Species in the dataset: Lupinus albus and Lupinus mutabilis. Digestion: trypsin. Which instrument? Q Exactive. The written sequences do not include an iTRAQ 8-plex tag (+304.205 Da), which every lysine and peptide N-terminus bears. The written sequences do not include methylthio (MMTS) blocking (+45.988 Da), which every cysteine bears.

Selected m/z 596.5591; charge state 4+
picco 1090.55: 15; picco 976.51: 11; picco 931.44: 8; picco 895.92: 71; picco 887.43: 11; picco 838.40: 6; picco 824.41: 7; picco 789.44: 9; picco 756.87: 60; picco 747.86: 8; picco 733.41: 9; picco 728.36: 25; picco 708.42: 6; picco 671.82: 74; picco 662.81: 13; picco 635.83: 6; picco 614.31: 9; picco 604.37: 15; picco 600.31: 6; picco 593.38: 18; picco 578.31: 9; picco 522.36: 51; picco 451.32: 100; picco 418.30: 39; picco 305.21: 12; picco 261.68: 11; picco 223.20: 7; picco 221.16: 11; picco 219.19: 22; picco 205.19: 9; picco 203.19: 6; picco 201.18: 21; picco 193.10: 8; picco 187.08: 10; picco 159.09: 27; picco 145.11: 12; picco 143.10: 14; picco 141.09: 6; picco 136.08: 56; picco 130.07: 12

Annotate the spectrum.
y1 +K 451.32, y2 +A 522.36, y2++ 261.68, y4 +DA 708.42, b1 +L 418.30, b2 +W 604.37, b3 +E 733.41, b5 +QD 976.51, b6 +N 1090.55, b7++ +H 614.31, b8++ +D 671.82, b9++ +L 728.36, b10++ +G 756.87, b11++ +Y 838.40, b12++ +D 895.92, b13++ +A 931.44, b8-H2O++ 662.81, b10-H2O++ 747.86, Y immonium 136.08, W immonium 159.09, cleaved tag 305.21

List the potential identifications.
LWEQDNHDLGYDAAK
Confidence: almost certain, 99%

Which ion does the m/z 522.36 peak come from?
The peak at m/z 522.36 is y2: the last 2 residues (AK), charge 1+.